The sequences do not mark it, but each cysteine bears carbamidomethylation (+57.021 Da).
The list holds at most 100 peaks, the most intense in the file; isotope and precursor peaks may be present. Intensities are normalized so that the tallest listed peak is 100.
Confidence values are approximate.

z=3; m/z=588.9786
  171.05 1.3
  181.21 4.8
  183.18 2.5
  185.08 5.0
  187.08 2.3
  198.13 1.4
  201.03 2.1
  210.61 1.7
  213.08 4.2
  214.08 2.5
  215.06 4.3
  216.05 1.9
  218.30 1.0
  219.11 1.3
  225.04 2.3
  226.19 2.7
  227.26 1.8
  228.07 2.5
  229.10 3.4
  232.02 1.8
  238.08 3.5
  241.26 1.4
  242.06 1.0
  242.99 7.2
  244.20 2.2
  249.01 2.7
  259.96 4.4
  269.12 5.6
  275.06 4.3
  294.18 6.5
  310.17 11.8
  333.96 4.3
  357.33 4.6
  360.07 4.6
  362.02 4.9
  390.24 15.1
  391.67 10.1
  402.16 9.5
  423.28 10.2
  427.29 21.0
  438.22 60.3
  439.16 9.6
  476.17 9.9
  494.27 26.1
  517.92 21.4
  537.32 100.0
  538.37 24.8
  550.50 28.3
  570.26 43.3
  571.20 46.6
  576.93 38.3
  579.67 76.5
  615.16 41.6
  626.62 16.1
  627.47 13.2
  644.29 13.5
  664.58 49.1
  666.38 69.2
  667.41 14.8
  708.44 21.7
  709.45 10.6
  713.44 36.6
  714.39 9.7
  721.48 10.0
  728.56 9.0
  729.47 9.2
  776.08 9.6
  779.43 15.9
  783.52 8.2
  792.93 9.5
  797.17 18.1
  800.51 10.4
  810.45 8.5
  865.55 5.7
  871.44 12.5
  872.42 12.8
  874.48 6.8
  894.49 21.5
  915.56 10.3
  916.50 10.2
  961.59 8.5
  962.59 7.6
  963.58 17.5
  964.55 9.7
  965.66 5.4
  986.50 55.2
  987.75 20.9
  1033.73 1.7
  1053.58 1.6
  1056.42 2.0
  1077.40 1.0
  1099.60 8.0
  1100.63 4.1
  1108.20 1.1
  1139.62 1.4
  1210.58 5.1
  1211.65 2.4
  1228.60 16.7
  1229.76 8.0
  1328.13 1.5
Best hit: LPQFVQSADLEVQER[+6.0201]
Match confidence: 99%
Calculated mass: 1763.9149 Da
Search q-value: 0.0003
From protein: AP-3 complex subunit delta-1 (AP3D1, O14617)
Residues: 557-571
Protein's organism: Homo sapiens
Order not shown by the fragments: L1-Q6
Annotation:
y1 181.21
a2 183.18
y4++ 269.12
y2 310.17
y6++ 390.24
b8-H2O++ 427.29
y3 438.22
y3 isotope 439.16
y9-H2O++ 517.92
y4 537.32
y4 isotope 538.37
b10++ 550.50
b11++ 615.16
b12++ 664.58
y5 666.38
y5 isotope 667.41
b6 713.44
b6 isotope 714.39
b13++ 728.56
y6 779.43
b14++ 792.93
b7 800.51
b8 871.44
y7 894.49
b9 986.50
b10 1099.60
b10 isotope 1100.63
b11-H2O 1210.58
b11 1228.60
b11 isotope 1229.76

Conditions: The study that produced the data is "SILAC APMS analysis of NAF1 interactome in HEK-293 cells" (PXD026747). Sample source (organism): Homo sapiens. Sample details: strain: Flp-In T-REx 293; material: cells; time: 3 h induction. Digest: trypsin. The peptides were measured on LTQ Orbitrap Elite. Fragments were measured at unit resolution, so match them within 0.5 m/z.